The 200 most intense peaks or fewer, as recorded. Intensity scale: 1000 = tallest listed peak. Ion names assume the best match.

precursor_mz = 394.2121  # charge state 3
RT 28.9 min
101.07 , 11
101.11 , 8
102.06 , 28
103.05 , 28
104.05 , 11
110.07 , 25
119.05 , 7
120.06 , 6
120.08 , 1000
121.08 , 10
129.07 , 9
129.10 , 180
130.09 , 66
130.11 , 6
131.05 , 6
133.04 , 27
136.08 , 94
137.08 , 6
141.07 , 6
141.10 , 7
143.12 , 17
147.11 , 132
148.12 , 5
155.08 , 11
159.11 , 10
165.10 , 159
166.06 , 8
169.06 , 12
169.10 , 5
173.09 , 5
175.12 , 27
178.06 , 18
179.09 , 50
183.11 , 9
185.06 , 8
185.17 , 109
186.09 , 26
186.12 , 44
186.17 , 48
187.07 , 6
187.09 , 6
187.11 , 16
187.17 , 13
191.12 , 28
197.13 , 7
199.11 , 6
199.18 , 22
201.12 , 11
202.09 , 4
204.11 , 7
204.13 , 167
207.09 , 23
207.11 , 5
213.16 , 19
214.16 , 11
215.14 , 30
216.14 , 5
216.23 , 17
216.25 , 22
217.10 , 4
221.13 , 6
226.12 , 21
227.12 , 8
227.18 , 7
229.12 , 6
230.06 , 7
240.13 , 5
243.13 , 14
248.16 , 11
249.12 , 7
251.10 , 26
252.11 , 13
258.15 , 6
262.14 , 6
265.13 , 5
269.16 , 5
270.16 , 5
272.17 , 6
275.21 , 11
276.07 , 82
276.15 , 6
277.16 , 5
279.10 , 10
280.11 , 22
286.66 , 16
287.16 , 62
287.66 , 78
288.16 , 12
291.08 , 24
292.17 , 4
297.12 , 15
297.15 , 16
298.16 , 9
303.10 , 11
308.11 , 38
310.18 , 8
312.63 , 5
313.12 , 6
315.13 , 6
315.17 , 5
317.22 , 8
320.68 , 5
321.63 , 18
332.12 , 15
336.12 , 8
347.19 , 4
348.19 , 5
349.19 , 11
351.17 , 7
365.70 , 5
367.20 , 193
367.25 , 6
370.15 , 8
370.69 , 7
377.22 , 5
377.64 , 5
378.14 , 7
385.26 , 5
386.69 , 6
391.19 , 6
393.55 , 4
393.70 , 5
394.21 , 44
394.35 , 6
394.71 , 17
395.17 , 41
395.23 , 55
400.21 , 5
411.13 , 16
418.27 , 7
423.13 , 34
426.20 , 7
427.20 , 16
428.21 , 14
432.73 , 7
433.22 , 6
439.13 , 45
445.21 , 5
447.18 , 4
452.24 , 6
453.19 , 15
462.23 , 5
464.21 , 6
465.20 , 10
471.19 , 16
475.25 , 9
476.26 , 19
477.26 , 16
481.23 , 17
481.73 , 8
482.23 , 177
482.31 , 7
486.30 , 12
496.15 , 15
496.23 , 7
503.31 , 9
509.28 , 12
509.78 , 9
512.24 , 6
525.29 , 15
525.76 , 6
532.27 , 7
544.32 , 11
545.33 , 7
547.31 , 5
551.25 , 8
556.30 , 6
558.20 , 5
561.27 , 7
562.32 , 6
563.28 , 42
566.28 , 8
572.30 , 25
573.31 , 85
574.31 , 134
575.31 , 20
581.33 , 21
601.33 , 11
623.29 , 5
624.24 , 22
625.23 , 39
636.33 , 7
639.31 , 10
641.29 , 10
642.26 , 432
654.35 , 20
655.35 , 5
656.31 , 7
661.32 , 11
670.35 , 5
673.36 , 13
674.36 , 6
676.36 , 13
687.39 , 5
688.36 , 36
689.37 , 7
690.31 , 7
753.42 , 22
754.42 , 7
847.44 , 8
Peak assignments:
immonium Q 101.07
immonium K 101.11
y1-18 129.10
y1-17 130.09
y1-18 M+1 130.11
immonium Y 136.08
immonium Y M+1 137.08
y1 147.11
y1 M+1 148.12
b2-18 197.13
b2 215.14
y2 248.16
precursor^3+ 394.21
y8^2+ 433.22
Proposed peptide: TITYQPAASTK
Assignment confidence: likely, 75%
Competing matches: LEGQVESYKK, unlikely, 10%; anything else, unlikely, 15%
More than one peptide fits the precursor and some of the fragments.
Measured neutral mass: 1179.614 Da

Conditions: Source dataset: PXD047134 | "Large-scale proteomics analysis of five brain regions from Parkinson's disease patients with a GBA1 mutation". The sample comes from Homo sapiens. Tissue lysed in 5% SDS, S-Trap digestion with trypsin, nanoUPLC C18 (T3 HSS) 150 min gradient, Q Exactive HFX, data-dependent acquisition Top20. The sample: material: brain tissue; clinical group: idiopathic Parkinson's disease. The protease used was trypsin. Fragmented by HCD.